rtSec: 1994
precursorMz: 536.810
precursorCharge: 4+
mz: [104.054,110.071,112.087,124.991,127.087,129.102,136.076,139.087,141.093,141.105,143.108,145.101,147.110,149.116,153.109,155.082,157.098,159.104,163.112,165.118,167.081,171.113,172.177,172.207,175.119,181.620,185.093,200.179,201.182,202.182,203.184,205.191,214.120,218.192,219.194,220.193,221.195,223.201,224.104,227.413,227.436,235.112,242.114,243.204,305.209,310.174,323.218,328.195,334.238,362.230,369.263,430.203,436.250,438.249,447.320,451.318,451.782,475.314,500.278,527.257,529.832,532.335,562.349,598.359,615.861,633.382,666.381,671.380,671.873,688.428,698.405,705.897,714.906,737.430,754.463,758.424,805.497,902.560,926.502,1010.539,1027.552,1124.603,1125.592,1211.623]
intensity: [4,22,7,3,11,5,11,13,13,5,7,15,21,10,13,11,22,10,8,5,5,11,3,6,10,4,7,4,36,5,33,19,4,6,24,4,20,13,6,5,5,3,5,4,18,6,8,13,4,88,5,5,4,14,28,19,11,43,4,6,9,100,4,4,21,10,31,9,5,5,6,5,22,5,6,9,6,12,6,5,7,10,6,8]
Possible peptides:
- [iTRAQ8plex]-GLGPSPTGDRPPGLSK[iTRAQ8plex], probability 0.99
Modified residues: an iTRAQ 8-plex tag on the N-terminus and an iTRAQ 8-plex tag on K16
Chemical formula: C80[13C]14H158N26[15N]2O28
Protein match: BCL2 associated agonist of cell death (BAD, A0A452ERH2)
Protein positions: 28-43
Species: Capra hircus
Observed mass: 2143.211 Da
Residues the ladder does not order: G8-D9, P12-S15
Identified fragments:
ion	m/z
y_1	451.32
y_5	805.50
y_6	902.56
y_6^2	451.78
y_7^2	529.83
y_9^2	615.86
y_10^2	666.38
y_11^2	714.91
y_12^2	758.42
b_1	362.23
b_2	475.31
b_3	532.34
y_11-H2O^2	705.90
b_5-H2O	698.41
a_1	334.24
a_2	447.32
internal-GPS-H2O	224.10
internal-GPS	242.11
internal-TGDR	430.20
internal-PTGDR	527.26
immonium R-NH3	112.09
cleaved tag	305.21

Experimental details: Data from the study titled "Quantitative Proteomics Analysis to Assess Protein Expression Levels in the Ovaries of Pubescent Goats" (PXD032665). The sample derives from Capra hircus. Conditions of this sample: strain: Anhui white goat; material: ovary; itraq mix: prepubertal and pubertal ovaries. enzyme=trypsin. Source instrument: Q Exactive HF.